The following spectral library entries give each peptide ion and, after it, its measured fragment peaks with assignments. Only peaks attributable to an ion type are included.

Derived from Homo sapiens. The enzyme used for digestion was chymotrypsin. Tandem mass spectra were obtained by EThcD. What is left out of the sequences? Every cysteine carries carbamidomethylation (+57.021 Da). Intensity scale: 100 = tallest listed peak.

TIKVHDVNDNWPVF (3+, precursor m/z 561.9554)
166.086   61 (y1)
360.261   83 (c3)
459.330   88 (c4)
596.389   56 (c5)
718.869   53 (c12^2)
727.354   47 (z12^2)
759.890   100 (b13^2)
768.403   94 (c13^2)
1039.555   83 (c9)
1089.477   52 (z9)
1226.536   82 (z10)
1325.604   71 (z11)
P(correct): 0.99

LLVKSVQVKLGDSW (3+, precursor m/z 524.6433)
471.366   41 (c4)
558.398   56 (c5)
591.901   89 (c11^2)
614.837   23 (y11-H2O^2)
649.415   79 (c12^2)
657.467   100 (c6)
665.368   99 (z12^2)
673.375   25 (y12^2)
689.339   23 (z6)
692.931   57 (c13^2)
884.594   31 (c8)
916.466   87 (z8)
1012.688   31 (c9)
1015.534   47 (z9)
1102.566   34 (z10)
1182.794   52 (c11)
1231.667   29 (z11+H)
1329.725   31 (z12)
1330.731   44 (z12+H)
P(correct): 0.99